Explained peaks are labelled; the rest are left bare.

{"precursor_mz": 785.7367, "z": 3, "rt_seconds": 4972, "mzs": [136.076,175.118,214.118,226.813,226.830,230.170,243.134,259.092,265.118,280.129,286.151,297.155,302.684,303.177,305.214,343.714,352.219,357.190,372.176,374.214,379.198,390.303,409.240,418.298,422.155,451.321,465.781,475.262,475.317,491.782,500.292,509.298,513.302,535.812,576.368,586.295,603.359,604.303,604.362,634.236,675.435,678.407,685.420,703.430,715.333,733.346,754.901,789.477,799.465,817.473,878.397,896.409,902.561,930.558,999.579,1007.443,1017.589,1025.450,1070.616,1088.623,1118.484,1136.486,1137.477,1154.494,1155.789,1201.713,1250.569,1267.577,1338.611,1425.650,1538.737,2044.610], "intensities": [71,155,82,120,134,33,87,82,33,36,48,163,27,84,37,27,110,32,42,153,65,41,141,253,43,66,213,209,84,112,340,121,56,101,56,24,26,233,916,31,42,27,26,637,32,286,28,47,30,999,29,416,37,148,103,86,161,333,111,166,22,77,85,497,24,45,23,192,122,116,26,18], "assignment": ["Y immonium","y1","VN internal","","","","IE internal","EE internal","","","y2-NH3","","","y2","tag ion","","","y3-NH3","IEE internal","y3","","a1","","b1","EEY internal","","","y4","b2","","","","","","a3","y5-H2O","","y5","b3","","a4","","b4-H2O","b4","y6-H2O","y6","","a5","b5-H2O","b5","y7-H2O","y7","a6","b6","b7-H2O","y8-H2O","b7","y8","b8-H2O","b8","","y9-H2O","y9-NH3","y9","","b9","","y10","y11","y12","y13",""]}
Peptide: (+304.21)-IGEVNLSAIEEYEETAQR
Posterior probability: 99%
Other candidates: none
Elemental formula: C95[13C]7H164N24[15N]2O37
Source protein: Chromosome partition protein Smc (smc, Q6MNS9)
Organism: Bdellovibrio bacteriovorus
Neutral mass: 2354.188 Da
Stretches of unproven order: none

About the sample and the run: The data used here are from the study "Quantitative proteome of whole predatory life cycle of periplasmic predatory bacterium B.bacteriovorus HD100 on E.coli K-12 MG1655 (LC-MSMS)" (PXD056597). The sample was obtained from Bdellovibrio bacteriovorus HD100. The sample: strain: HD100 and K-12 MG1655; material: cell pellet; genotype: wild type; medium: Ca/HEPES buffer. The digesting enzyme was trypsin. The mass spectrometer was Orbitrap Fusion Lumos.